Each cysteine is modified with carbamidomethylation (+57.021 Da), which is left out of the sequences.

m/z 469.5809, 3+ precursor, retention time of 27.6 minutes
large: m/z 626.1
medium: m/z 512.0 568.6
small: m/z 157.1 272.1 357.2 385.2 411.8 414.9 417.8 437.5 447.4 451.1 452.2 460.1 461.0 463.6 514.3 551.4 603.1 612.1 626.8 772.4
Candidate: GVDIEAGYEAVKR
Estimated probability: 0.90
PTMs: none
Mass error: +0.5 ppm
Share of listed intensity explained: 80%
Bonds covered: 4 of 12
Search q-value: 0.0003
Source protein: Phosphoribosylformylglycinamidine cyclo-ligase (purM, P12043)
Position in protein: 9-21
Organism: Bacillus subtilis
Measured neutral mass: 1405.721 Da
Peptide ends: one end was not made by the enzyme
Stretches of unproven order: G1-V2, A6-R13
Assigned peaks:
626.1: y(11)(2+)
512.0: y(9)(2+)
568.6: y(10)(2+)
447.4: y(8)(2+)
385.2: b(4)

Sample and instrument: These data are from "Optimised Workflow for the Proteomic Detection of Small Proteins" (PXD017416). Taxon: Bacillus subtilis subsp. subtilis str. 168. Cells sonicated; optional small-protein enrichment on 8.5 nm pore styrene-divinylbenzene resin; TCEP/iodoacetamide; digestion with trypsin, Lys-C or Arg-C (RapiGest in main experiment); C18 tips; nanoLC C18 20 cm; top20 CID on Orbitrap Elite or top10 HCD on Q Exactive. Conditions of this sample: strain: 168 trp+; material: cells (intracellular proteins); extract: Arg-C digest; method: LTQ Orbitrap Elite, CID. The proteins underwent trypsin digestion. Fragmentation by CID. Fragment tolerance: 0.5 m/z.